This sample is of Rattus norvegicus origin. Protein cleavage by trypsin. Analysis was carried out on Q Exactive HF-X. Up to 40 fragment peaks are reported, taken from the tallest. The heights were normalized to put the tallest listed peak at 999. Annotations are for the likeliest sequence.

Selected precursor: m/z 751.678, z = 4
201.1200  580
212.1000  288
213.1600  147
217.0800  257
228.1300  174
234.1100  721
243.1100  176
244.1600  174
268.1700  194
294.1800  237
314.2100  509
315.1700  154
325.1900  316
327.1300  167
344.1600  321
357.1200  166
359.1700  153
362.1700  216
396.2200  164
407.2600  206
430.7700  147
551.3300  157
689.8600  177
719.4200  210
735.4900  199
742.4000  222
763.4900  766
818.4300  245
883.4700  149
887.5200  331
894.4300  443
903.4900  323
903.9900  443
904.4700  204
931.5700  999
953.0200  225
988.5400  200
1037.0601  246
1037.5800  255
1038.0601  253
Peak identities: 294.1800 -> y2 +FK, 407.2600 -> y3 +L, 689.8600 -> y11^2, 818.4300 -> y14^2 +GTV, 903.4900 -> y16^2 +GI, 953.0200 -> y17^2 +V, 988.5400 -> y18^2 +A, 1037.0601 -> y19^2 +P, 213.1600 -> b2 +LV, 763.4900 -> b7, 430.7700 -> b8^2 +P, 931.5700 -> b9 +A, 268.1700 -> b5-18^2, 735.4900 -> a7, 903.9900 -> y16^2 isotope
Assignment: LVSRPPLPAPAVGIGTVHQQQHEAILFK
Match probability: 90%
Modifications: none; Theoretical neutral mass: 3002.6818 Da; Intensity explained: 41%; Taxon: Rattus norvegicus; Residues the ladder does not order: L1-V2, S3-L7, G13-I14, G15-V17, H18-I25, F27-K28